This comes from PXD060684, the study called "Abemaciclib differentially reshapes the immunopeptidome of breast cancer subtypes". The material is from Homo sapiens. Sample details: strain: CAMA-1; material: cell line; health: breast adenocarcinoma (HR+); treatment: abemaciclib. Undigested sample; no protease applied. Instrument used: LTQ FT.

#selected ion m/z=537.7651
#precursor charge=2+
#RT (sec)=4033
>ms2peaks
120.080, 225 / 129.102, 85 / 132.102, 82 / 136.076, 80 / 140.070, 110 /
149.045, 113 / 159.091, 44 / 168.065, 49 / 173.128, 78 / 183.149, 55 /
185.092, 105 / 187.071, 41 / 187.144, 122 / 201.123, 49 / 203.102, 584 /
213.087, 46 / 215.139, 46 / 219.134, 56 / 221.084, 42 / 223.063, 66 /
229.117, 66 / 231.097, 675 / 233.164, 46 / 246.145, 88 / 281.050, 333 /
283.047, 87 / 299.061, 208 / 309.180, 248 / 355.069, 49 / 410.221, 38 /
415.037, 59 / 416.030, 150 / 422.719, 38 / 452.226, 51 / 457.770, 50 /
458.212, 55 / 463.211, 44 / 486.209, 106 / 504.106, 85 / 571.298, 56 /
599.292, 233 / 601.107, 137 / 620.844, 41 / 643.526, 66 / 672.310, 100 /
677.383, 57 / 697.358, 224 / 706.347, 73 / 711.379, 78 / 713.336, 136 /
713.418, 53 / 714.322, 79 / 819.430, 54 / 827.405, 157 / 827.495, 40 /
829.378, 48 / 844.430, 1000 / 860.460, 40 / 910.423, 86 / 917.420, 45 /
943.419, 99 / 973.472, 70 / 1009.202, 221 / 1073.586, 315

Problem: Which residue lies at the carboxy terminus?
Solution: Leucine or isoleucine (L/I)

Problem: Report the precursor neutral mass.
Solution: 1073.516 Da; that is (m/z − 1.00728) times 2.

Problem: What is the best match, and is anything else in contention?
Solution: TEFSNHINL
Confidence: confident

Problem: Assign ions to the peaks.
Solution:
mz,ion
844.430,y7
231.097,b2
203.102,a2
120.080,imm. F
697.358,y6
827.405,y7-NH3
486.209,int FSNH
943.419,b8
246.145,y2
132.102,y1
973.472,y8
229.117,y2-NH3
452.226,int SNHI
829.378,b7
213.087,b2-H2O
463.211,b8-H2O^2+
422.719,y7^2+

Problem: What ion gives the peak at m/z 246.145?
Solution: Assignment for m/z 246.145: y2, i.e. the last 2 residues (NL), charge 1+.

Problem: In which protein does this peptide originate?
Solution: Protein GREB1 (GREB1, Q4ZG55), residues 169 to 177 (not unique: other genes encoding it, 1).

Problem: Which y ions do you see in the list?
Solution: y1, y2, y6, y7 and y8.

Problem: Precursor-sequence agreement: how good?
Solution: By calculation the m/z is 537.7644, which means an error of +1.4 ppm.